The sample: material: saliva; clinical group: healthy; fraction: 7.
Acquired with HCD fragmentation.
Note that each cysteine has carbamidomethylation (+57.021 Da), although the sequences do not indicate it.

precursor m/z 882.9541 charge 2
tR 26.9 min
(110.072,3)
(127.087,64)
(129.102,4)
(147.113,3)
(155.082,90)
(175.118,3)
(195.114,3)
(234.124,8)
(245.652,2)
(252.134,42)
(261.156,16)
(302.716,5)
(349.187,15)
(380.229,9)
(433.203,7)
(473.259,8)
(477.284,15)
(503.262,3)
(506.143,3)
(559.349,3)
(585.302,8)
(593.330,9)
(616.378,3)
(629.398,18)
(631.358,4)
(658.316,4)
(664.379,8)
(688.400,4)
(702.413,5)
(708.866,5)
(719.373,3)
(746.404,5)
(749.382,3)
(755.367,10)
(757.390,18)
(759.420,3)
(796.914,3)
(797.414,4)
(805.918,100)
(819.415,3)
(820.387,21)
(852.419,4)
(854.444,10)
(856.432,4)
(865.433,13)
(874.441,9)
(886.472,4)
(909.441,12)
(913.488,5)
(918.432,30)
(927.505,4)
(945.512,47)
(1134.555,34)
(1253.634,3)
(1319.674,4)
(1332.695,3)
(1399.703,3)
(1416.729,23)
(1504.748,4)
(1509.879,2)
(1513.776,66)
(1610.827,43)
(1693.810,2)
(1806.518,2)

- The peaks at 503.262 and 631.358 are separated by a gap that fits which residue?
  A difference of 128.096 is observed; it matches lysine (K), residue mass 128.095.

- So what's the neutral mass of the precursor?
  Computed: 1763.894 Da. Method: (m/z − 1.00728) × 2.

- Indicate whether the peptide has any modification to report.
  No.

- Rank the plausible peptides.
  GPPPPGKPQGPPPQGDNK (prob. 99%)

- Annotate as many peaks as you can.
  a2 at 127.087; y1-H2O at 129.102; y1 at 147.113; b2 at 155.082; PP internal at 195.114; b3-H2O at 234.124; b3 at 252.134; y2 at 261.156; b4 at 349.187; PPGK internal at 380.229; y4 at 433.203; PPPGK internal at 477.284; b6 at 503.262; b7 at 631.358; y6 at 658.316; y14²⁺ at 708.866; y7 at 755.367; y15²⁺ at 757.390; y16-H2O²⁺ at 796.914; y16-H2O²⁺+i at 797.414; y16²⁺ at 805.918; y8 at 852.419; y17²⁺ at 854.444; parent-NH3²⁺ at 874.441; y9 at 909.441; b10 at 913.488; y11 at 1134.555; y13 at 1319.674; b14 at 1332.695; y14-NH3 at 1399.703; y14 at 1416.729; b16 at 1504.748; y15 at 1513.776; y16 at 1610.827

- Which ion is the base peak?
  m/z 805.918 = y16²⁺; the last 16 residues (PPPGKPQGPPPQGDNK), charge 2+.

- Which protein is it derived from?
  Basic salivary proline-rich protein 2 (PRB2, P02812), residues 152 to 169.

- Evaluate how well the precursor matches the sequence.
  Computed m/z 882.9550, giving -1.0 ppm error.

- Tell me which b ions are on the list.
  b2, b3, b4, b6, b7, b10, b14 and b16.